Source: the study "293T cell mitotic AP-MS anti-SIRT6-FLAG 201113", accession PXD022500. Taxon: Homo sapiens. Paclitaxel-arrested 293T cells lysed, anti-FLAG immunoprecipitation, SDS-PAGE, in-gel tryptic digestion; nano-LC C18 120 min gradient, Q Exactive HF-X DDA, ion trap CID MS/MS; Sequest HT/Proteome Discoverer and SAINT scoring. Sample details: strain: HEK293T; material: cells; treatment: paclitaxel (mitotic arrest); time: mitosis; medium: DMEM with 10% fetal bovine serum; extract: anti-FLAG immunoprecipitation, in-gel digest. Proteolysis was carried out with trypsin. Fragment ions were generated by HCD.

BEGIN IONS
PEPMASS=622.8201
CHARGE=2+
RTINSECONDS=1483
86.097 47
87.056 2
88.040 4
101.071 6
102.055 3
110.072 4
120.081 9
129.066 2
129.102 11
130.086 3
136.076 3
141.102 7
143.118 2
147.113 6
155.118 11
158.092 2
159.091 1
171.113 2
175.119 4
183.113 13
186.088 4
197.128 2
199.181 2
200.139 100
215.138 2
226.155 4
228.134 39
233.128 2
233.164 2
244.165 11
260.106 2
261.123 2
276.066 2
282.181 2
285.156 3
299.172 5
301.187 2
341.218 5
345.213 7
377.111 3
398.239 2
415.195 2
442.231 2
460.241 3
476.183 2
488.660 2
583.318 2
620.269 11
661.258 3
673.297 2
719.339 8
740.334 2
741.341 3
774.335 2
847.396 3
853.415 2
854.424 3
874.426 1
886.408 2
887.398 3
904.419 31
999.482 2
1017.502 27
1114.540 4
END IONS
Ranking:
1. NIIGQVC(+57.02)DTPK	firm, 99%
Elemental formula: C52H89N15O18S | Precursor mass error: +2.1 ppm | Bonds covered: 9 of 10 | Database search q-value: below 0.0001 | Protein match: Mitogen-activated protein kinase kinase kinase 4 (MAP3K4, Q9Y6R4) | Position in protein: 1316-1326 | Precursor neutral mass: 1243.626 Da
Peak identities: 147.113 y1, 244.165 y2, 345.213 y3, 460.241 y4, 620.269 y5, 719.339 y6, 847.396 y7, 904.419 y8, 1017.502 y9, 228.134 b2, 341.218 b3, 398.239 b4, 129.102 y1-18, 130.086 y1-17, 226.155 y2-18, 442.231 y4-18, 415.195 y7-18^2, 886.408 y8-18, 887.398 y8-17, 87.056 a1, 200.139 a2, 143.118 internal IG-28, 158.092 internal GQ-28, 171.113 internal IG, 186.088 internal GQ, 260.106 internal VC(+57.02), 276.066 internal C(+57.02)D, 285.156 internal GQV, 299.172 internal IGQ, 377.111 internal C(+57.02)DT, 476.183 internal VC(+57.02)DT, 86.097 Imm-L/I, 88.040 Imm-D, 101.071 Imm-Q